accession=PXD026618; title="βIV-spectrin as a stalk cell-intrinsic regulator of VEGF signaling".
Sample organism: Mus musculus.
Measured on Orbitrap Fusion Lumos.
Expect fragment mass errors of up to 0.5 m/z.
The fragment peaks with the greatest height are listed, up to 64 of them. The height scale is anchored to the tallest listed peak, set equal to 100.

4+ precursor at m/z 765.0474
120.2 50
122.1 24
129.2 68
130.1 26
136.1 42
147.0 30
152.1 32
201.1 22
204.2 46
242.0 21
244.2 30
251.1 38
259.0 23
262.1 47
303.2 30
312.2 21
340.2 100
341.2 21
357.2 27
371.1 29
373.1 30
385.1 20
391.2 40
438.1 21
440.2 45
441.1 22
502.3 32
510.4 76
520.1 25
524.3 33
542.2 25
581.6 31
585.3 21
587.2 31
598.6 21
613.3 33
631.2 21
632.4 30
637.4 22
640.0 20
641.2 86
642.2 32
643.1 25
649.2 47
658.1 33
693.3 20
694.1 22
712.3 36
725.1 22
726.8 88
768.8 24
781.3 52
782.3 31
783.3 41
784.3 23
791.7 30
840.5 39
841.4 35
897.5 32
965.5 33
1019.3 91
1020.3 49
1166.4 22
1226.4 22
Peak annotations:
m/z 120.2: immonium F
m/z 129.2: b3++ or y1-H2O
m/z 147.0: y1
m/z 262.1: y2
m/z 340.2: b4-H3PO4
m/z 391.2: y3
m/z 438.1: b4
m/z 520.1: y4
m/z 631.2: y5-H2O
m/z 637.4: b7-H3PO4
m/z 649.2: y5
m/z 726.8: b13++
m/z 783.3: b14++
m/z 791.7: b15-H3PO4++
m/z 897.5: b16++
m/z 965.5: b9
m/z 1166.4: y10-H3PO4
m/z 1226.4: y20++
What it could be:
  KGAT[+79.9663]PAEDDEDKDIDLFGS[+79.9663]DEEEEDK [very strong, 99%]
Modifications: phosphorylation on T4 and phosphorylation on S19; Elemental formula: C119H183N29O61P2; Theoretical neutral mass: 3056.1584 Da; Precursor error: +0.7 ppm; Protein: Elongation factor 1-delta (Eef1d, P57776)